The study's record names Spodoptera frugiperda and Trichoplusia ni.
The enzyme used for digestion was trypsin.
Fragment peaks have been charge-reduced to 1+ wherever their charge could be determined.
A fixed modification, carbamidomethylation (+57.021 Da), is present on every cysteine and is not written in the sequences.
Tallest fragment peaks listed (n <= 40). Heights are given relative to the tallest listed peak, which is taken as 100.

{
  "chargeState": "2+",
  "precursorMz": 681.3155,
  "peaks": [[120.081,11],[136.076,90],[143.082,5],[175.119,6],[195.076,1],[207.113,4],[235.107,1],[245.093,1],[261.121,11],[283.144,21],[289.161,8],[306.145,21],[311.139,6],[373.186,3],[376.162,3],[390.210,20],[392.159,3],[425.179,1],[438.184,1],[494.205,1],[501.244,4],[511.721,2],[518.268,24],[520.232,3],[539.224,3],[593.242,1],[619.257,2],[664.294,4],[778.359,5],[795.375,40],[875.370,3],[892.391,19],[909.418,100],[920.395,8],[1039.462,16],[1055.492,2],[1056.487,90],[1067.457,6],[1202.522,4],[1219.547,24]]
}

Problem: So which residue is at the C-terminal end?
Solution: R = arginine.

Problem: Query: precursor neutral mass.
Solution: With 1.00728 as the proton mass, (m/z − 1.00728) × 2 = 1360.616 Da.

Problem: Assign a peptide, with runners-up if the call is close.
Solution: AAYFNNYQTNR
Reliability: high, 99%

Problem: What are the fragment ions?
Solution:
m/z 120.081: F immonium
m/z 136.076: Y immonium
m/z 143.082: b2
m/z 175.119: y1
m/z 207.113: internal-AY-CO
m/z 235.107: internal-AY
m/z 283.144: internal-YF-CO
m/z 289.161: y2
m/z 306.145: b3
m/z 311.139: internal-YF
m/z 373.186: y3-NH3
m/z 376.162: internal-FNN
m/z 390.210: y3
m/z 392.159: internal-NNY
m/z 501.244: y4-NH3
m/z 518.268: y4
m/z 520.232: y8-NH3²⁺
m/z 539.224: internal-YFNN
m/z 795.375: y6
m/z 892.391: y7-NH3
m/z 909.418: y7
m/z 1039.462: y8-NH3
m/z 1056.487: y8
m/z 1202.522: y9-NH3
m/z 1219.547: y9

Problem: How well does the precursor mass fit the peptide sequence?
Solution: The deviation from the calculated m/z of 681.3153 is +0.3 ppm.

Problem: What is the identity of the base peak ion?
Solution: At m/z 909.418 the ion is y7, which denotes the last 7 residues (NNYQTNR), charge 1+.